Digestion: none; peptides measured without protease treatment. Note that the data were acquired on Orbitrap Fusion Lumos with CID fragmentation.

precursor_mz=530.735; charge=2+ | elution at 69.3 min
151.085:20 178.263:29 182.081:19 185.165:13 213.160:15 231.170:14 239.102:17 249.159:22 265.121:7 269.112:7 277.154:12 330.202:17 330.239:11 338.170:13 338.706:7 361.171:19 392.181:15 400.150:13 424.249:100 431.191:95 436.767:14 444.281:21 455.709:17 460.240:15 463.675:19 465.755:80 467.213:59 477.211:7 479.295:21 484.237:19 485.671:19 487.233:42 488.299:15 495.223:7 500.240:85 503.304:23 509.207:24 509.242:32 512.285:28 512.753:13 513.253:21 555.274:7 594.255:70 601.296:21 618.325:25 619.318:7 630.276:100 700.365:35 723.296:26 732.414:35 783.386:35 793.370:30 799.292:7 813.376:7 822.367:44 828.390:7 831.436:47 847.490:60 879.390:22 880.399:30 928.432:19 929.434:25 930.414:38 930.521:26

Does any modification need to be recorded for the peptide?
No, there is none to report.

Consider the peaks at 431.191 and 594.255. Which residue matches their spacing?
With a residue mass of 163.063, tyrosine (Y) matches the gap of 163.064.

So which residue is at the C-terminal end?
Tyrosine, i.e. Y.

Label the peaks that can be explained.
y1 at 182.081, y2 at 239.102, y3 at 338.170, y4 at 467.213, y5 at 630.276, b4 at 431.191, b5 at 594.255, b6 at 723.296, b7 at 822.367, b8 at 879.390, internal YEV at 392.181

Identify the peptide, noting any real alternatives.
GPFEYEVGY - very high, 99%
Looks chimeric with: IYNQVNVVL, 2+, precursor 531.30. Ions: y2 at 231.170, b2 at 277.154, y3 at 330.239, y4 at 444.281, b5 at 618.325, b7 at 831.436